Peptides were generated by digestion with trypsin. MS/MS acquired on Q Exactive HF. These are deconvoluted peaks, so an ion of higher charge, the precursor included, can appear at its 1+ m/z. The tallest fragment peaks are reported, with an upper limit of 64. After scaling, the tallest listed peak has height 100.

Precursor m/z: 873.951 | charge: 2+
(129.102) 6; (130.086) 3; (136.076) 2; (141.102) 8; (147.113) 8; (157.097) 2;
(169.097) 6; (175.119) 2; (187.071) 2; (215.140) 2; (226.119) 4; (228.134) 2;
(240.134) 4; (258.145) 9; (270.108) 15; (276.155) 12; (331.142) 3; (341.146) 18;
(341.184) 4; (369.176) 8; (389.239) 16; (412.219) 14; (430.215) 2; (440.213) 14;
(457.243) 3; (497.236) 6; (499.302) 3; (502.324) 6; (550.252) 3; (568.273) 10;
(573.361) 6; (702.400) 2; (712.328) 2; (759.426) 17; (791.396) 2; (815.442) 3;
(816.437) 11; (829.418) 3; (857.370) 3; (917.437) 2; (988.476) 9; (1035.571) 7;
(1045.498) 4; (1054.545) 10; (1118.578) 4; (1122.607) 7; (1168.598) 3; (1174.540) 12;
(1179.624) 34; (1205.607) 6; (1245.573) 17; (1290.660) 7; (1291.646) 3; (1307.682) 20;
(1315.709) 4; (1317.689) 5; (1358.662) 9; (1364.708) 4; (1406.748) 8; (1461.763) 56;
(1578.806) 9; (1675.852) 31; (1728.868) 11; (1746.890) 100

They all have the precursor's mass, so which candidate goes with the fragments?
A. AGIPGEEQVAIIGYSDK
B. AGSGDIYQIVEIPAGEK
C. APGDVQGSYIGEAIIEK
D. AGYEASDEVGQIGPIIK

C, which is APGDVQGSYIGEAIIEK.

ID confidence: almost certain, 99%
Peak assignments: 1746.890 is parent | 1179.624 is y(11) | 1675.852 is y(16) | 1307.682 is y(12) | 341.146 is b(4) | 1245.573 is b(13) | 759.426 is y(7) | 389.239 is y(3) | 270.108 is internal PGD | 412.219 is a(5) | 440.213 is b(5) | 276.155 is y(2) | 1174.540 is b(12) | 568.273 is b(6) | 1578.806 is y(15) | 988.476 is b(10) | 1358.662 is b(14) | 258.145 is y(2)-H2O | 369.176 is internal PGDV | 141.102 is a(2) | 1406.748 is y(13) | 147.113 is y(1) | 1035.571 is y(9) | 1290.660 is y(12)-NH3 | 1122.607 is y(10) | 573.361 is y(5) | 129.102 is y(1)-H2O | 497.236 is internal PGDVQ | 502.324 is y(4) | 169.097 is b(2) | 1045.498 is b(11) | 226.119 is b(3) | 130.086 is y(1)-NH3 | 857.370 is b(9)-H2O | 829.418 is y(16)-H2O(2+) | 228.134 is internal VQ | 187.071 is internal GE | 136.076 is imm. Y | 702.400 is y(6) | 712.328 is b(8)